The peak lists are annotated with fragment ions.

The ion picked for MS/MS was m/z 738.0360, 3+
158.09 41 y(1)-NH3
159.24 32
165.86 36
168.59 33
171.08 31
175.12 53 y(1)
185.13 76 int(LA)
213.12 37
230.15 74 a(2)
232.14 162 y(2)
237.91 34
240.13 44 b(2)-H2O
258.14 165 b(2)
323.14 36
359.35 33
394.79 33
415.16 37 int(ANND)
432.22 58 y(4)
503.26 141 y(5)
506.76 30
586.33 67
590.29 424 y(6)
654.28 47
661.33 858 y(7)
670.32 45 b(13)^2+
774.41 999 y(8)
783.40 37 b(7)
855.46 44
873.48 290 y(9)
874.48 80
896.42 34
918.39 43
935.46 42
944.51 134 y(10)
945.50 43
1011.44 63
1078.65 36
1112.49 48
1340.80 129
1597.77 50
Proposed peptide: (cam)-VTDNKPAAANNDAVLASAAEGR
Confidence: 0.70
Precursor neutral mass: 2211.086 Da

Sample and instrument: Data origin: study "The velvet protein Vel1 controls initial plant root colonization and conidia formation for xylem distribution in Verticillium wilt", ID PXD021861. Derived from Verticillium dahliae JR2. Protease used: trypsin. MS used: Q Exactive HF. The software merged each recognised isotope cluster into one peak at charge 1.